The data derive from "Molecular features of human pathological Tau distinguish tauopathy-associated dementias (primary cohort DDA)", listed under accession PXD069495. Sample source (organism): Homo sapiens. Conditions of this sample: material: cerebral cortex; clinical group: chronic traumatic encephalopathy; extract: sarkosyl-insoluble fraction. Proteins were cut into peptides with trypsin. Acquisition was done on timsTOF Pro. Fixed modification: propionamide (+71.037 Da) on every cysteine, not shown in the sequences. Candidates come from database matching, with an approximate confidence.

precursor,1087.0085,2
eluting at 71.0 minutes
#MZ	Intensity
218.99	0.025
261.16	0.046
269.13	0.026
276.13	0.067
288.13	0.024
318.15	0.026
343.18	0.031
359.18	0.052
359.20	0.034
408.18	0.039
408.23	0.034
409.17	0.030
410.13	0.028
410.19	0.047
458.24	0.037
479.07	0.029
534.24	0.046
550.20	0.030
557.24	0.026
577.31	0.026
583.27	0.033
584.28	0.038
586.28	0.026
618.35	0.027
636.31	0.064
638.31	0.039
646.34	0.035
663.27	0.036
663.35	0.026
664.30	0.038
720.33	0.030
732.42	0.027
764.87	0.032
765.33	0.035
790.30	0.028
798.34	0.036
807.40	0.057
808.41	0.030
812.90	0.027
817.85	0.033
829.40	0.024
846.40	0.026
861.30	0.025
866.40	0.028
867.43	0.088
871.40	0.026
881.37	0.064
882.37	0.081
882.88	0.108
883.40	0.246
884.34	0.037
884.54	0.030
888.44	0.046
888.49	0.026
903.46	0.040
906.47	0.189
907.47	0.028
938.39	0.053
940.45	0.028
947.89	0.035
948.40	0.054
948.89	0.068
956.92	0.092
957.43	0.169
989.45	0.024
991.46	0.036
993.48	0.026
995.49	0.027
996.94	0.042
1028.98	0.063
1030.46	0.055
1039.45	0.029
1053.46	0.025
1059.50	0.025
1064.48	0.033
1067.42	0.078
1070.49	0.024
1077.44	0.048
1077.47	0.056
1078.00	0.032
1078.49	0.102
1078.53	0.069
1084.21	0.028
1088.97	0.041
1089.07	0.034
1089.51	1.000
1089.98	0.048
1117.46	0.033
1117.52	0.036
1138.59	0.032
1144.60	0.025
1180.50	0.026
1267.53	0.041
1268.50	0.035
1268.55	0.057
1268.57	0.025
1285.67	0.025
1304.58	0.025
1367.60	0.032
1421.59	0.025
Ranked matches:
* LFFPASGSVSIECTECGQR [almost certain, 99%]
Mods: only the fixed ones
Theoretical neutral mass: 2171.9980 Da
Mass error: +2.1 ppm
Matched intensity: 26%
Cleavages seen: 10 of 18
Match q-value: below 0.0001
Species: Homo sapiens
Observed mass: 2172.002 Da
Marked peaks:
m/z 534.24: y4
m/z 938.39: y7
m/z 1067.42: y8
m/z 1180.50: y9
m/z 1267.53: y10
m/z 883.40: y16²⁺
m/z 956.92: y17²⁺
m/z 1030.46: y18²⁺
m/z 261.16: b2
m/z 408.23: b3
m/z 663.35: b6
m/z 807.40: b8
m/z 906.47: b9
m/z 888.44: b9-H2O
m/z 1078.00: p-H2O²⁺
m/z 1078.49: p-NH3²⁺
m/z 957.43: y17²⁺+i
m/z 1268.55: y10+i